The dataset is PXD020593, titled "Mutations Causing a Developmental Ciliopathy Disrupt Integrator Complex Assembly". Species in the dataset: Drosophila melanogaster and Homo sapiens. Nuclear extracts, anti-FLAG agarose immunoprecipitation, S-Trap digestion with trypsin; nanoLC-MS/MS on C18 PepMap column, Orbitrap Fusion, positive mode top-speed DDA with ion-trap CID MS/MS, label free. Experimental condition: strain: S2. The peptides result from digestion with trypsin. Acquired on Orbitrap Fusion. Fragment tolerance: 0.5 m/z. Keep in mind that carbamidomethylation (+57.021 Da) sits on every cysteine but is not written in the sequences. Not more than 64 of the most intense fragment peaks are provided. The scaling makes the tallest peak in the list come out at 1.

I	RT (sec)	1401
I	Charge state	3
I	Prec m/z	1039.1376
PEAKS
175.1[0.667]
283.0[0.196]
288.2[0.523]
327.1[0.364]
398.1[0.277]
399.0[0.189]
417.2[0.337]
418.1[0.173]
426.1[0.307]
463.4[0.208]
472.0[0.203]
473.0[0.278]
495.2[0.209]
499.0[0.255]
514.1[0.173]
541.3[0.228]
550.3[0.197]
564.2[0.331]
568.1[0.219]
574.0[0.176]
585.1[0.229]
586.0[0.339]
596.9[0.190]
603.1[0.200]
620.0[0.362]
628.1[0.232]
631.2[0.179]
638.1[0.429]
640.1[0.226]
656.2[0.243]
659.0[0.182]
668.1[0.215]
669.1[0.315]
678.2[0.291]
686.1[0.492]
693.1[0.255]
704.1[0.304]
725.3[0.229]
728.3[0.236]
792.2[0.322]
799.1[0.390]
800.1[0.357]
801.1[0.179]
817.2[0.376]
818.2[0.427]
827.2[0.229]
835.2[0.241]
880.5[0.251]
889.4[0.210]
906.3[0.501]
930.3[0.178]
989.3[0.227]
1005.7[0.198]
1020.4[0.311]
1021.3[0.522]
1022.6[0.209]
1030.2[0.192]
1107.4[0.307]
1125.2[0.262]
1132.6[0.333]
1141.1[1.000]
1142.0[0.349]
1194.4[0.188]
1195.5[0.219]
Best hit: SGSSNGLTMPGTAVSTNANSSSSNNNNFELR
Confidence in the match: 90%
Intensity explained: 40%; Cleavages seen: 16 of 30; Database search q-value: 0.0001; Measured neutral mass: 3114.391 Da
Peaks accounted for:
y1 175.1
y2 288.2
y3 417.2
b6-18 472.0
b6-17 473.0
y4 564.2
b7-18 585.1
b7 603.1
y5 678.2
b8 704.1
b16^2+ 725.3
y6 792.2
b18^2+ 817.2
b9-17 818.2
b9 835.2
y7 906.3
b11 989.3
y8 1020.4
y9 1107.4
y22^2+ 1141.1
y10 1194.4